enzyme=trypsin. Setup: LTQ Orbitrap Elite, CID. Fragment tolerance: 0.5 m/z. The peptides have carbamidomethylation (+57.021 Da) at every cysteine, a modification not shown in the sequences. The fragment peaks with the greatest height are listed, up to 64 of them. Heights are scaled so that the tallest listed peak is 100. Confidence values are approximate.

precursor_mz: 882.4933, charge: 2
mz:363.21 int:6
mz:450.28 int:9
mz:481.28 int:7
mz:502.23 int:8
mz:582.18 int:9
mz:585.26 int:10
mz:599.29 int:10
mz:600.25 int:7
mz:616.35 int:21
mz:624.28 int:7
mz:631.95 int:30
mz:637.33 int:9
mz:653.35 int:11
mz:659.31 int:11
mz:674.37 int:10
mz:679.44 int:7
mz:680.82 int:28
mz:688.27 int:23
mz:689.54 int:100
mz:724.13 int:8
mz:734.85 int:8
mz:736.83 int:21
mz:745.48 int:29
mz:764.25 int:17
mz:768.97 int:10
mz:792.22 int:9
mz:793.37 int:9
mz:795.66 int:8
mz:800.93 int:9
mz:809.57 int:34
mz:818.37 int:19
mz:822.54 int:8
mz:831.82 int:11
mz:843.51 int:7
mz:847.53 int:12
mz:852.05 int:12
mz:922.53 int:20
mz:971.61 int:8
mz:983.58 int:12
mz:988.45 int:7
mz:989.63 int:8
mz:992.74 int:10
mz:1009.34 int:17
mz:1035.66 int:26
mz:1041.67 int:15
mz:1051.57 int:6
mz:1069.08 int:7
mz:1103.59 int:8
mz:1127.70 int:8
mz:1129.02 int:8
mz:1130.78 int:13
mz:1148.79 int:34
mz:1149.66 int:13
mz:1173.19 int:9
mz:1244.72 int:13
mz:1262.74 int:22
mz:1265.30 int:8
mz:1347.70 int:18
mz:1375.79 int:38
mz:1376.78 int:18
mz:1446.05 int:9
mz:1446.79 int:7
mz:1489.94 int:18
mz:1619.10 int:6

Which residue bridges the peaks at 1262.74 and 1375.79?
Observed 113.05, residue mass 113.08, matched to leucine or isoleucine (L/I).

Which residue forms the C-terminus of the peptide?
K (lysine).

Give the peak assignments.
502.23: y4, 616.35: y5, 971.61: y8, 1127.70: y9, 689.54: y11++, 637.33: b6, 793.37: b7, 922.53: b8, 1035.66: b9, 1148.79: b10, 1262.74: b11, 631.95: b11++, 1375.79: b12, 1489.94: b13, 745.48: b13++, 809.57: b14++, 599.29: y5-NH3, 1130.78: b10-H2O, 1244.72: b11-H2O, 679.44: b12-H2O++, 1149.66: b10 iso1, 1376.78: b12 iso1

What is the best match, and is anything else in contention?
TAVDHIREILNINQK - high

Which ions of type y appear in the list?
y4, y5, y8, y9 and y11.

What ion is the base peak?
At m/z 689.54 the ion is y11++, which denotes the last 11 residues (HIREILNINQK), charge 2+.

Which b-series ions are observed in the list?
b6, b7, b8, b9, b10, b11, b12, b13 and b14.